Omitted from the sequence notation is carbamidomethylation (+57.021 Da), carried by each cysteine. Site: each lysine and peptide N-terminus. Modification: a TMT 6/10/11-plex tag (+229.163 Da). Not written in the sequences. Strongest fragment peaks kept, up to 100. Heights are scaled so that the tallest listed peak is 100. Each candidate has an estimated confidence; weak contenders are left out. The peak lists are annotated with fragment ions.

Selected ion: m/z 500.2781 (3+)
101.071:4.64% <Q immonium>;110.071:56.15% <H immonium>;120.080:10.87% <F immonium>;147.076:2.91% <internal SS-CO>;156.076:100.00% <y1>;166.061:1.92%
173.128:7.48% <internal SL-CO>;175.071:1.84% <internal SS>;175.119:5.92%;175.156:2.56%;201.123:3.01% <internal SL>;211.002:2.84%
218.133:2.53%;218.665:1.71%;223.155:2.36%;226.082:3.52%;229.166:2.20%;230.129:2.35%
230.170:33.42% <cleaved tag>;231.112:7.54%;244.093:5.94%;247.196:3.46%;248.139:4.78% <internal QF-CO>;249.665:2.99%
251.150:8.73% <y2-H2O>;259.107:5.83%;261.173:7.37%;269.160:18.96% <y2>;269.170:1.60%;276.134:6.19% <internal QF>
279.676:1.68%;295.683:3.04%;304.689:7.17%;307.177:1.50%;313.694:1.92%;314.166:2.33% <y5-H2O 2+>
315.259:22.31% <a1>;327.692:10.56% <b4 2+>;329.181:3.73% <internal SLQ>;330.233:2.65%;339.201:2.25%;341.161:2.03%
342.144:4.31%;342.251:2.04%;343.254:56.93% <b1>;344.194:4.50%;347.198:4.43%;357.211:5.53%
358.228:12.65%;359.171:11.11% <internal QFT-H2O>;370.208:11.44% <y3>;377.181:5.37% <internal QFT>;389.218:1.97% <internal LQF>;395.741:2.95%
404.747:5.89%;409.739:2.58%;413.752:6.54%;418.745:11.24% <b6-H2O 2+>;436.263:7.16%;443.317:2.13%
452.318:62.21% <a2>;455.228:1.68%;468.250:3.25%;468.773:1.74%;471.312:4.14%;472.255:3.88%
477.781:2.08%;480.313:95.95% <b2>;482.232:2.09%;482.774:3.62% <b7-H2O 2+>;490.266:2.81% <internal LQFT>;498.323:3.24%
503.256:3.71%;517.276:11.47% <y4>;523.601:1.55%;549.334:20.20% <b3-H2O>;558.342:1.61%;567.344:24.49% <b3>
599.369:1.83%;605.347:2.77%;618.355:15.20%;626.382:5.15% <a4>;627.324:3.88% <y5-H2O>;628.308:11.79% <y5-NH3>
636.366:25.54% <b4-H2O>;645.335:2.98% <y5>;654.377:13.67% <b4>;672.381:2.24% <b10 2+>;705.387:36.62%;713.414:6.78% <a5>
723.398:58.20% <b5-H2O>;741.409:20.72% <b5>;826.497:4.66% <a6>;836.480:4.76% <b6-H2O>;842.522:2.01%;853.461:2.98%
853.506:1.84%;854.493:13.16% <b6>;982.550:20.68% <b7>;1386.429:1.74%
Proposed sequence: LHSSSLQFTLH, very strong, 99%
Modified residues: only the fixed ones | Calculated mass: 1497.8143 Da | Mass error: -1.2 ppm | Bond coverage: 10 of 10 | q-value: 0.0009 | From protein: Leucine-rich PPR motif-containing protein, mitochondrial (Lrpprc, Q6PB66) | Location: 401-411 | Organism: Mus musculus | Termini: one end was not made by the enzyme

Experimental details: Species sampled: Mus musculus. Experimental condition: strain: C57BL/6J; genotype: wild type. Digested with trypsin. Data were collected on Orbitrap Fusion Lumos.